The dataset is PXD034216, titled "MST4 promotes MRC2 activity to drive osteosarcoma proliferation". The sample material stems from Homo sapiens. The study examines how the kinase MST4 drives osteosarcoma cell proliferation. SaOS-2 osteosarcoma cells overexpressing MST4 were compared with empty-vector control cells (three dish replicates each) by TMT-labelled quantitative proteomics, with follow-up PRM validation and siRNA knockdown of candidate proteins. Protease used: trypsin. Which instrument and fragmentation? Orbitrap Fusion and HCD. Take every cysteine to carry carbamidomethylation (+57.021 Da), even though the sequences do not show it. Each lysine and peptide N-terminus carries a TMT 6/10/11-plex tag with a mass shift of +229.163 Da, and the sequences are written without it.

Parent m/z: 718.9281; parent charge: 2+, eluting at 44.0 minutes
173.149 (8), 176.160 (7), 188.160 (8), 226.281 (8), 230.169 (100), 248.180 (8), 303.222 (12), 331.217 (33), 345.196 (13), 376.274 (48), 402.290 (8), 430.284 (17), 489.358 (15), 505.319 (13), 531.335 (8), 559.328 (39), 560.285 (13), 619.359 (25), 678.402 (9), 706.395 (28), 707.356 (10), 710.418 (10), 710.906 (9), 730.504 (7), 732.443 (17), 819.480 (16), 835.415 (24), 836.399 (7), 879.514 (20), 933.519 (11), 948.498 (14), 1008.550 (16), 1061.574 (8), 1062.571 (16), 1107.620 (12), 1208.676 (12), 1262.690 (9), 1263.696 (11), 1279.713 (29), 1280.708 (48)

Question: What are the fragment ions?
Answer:
y1+ 376.27
y2+ 489.36
y4+ 730.50
b1+ 345.20
b3+ 560.29
b4+ 707.36
b5+ 835.42
b6+ 948.50
b7+ 1061.57
parent-NH3++ 710.42
whole tag 230.17

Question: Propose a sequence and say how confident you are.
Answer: DSQFQIIK
ID confidence: 99%

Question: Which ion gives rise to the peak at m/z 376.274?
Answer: The peak at m/z 376.274 is the ion y1+, which here means the last residue (K), charge 1+.